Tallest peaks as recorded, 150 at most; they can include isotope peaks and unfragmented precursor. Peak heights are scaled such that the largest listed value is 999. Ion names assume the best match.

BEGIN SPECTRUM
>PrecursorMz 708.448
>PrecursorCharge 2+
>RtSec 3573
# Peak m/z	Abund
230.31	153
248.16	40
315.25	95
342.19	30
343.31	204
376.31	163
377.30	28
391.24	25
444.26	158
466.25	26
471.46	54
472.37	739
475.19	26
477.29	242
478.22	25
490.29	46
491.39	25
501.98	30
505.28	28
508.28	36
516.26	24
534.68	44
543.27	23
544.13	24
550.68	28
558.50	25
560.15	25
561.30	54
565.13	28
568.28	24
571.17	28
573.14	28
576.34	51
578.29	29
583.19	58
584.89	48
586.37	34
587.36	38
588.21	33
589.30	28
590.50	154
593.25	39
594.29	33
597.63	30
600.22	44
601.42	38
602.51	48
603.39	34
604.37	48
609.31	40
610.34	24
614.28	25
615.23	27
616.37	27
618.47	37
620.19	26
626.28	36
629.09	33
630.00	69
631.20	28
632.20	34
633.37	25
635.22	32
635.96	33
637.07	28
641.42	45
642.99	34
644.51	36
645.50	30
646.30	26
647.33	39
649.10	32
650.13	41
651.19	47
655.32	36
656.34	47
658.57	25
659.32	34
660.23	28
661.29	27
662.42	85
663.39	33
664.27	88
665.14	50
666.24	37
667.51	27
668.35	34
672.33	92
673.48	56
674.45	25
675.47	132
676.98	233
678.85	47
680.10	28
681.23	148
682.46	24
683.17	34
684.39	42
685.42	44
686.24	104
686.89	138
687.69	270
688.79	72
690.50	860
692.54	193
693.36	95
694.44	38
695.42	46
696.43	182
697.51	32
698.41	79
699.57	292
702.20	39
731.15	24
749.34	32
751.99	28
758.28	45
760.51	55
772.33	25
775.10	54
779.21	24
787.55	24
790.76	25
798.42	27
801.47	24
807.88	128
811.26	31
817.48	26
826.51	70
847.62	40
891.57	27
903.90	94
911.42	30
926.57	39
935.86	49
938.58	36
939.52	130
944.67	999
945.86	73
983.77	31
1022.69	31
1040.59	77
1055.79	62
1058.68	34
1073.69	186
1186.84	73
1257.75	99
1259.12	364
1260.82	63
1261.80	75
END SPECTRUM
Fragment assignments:
  376.31 y1
  477.29 y2
  590.50 y3
  760.51 y4
  847.62 y5
  944.67 y6
  1073.69 y7
  343.31 b1
  472.37 b2
  656.34 b4
  826.51 b5
  939.52 b6
  1040.59 b7
  1022.69 b7-H2O
  315.25 a1
  444.26 a2
  699.57 parent-H2O^2+
  377.30 y1 isotope
  478.22 y2 isotope
  945.86 y6 isotope
Proposed sequence: [TMT6plex]-LEPSK[Acetyl]ITK[TMT6plex]
Est. probability: 0.99
PTMs: a TMT 6/10/11-plex tag on the N-terminus, acetylation on K5 and a TMT 6/10/11-plex tag on K8; Share of listed intensity explained: 34%; Cleavages seen: 7 of 7; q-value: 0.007; Source protein: ATP synthase F(1) complex subunit alpha, mitochondrial (ATP5F1A, P25705); Position in protein: 499-506; Observed mass: 1414.881 Da; Order not shown by the fragments: none

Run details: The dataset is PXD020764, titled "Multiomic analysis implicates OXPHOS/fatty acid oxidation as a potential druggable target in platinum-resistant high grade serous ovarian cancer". Sample organism: Homo sapiens. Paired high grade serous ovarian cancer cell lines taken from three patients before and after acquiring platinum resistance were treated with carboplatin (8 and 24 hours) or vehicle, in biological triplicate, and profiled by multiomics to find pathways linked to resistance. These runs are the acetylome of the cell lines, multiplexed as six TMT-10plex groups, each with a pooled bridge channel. The sample: material: cells; health: high grade serous ovarian cancer; extract: acetyl-lysine peptide enrichment (acetylome); multiplexed conditions: cell line pairs (platinum-sensitive and resistant), carboplatin 8 h, 24 h or vehicle, plus bridge channel. The enzyme used for digestion was trypsin. Instrument = Orbitrap Fusion; fragmentation = CID. Fragment m/z values are accurate only to about 0.5.